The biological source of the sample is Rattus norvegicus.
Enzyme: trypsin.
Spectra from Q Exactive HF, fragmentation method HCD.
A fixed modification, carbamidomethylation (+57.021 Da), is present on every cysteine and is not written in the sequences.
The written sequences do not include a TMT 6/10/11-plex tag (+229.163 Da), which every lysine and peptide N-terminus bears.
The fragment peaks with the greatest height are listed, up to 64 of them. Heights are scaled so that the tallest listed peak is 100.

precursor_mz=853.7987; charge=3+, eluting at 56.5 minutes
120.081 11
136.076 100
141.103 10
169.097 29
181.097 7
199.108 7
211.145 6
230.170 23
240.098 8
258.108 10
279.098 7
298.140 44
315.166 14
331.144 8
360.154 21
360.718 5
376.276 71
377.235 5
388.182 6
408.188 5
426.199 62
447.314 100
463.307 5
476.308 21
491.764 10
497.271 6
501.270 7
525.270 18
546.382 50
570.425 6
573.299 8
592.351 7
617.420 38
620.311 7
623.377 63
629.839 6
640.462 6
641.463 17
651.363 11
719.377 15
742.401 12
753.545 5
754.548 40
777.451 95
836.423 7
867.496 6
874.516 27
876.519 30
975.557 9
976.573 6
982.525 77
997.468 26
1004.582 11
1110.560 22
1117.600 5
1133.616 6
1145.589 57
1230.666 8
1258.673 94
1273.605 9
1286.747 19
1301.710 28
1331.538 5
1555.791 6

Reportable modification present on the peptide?
No, nothing to report.

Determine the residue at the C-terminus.
K = lysine.

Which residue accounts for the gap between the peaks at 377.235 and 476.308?
The gap comes to 99.073. The residue that fits is valine (V), residue mass 99.068.

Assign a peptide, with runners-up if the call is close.
FVFPFDYLPAEQVCAVAK [very strong]

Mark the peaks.
y(2) (447.314); imm. Y (136.076); y(5) (777.451); b(8) (1258.673); b(6) (982.525); y(1) (376.276); b(3) (623.377); internal-PAEQ (426.199); b(7) (1145.589); y(3) (546.382); internal-PAE (298.140); y(4) (617.420); y(6) (876.519); internal-PA (169.097); y(10) (1301.710); cleaved tag (230.170); internal-PFD (360.154); b(2) (476.308); internal-PAEQV (525.270); y(7) (1004.582); y(10) 2+ (651.363); imm. F (120.081); internal-PA-CO (141.103); internal-EQ (258.108); internal-VCA (331.144); internal-EQ-H2O (240.098); internal-DY (279.098); y(8) (1133.616); b(5) (867.496); internal-LP (211.145); a(7) (1117.600); b(1) (377.235)

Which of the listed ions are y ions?
y1, y2, y3, y4, y5, y6, y7, y8 and y10.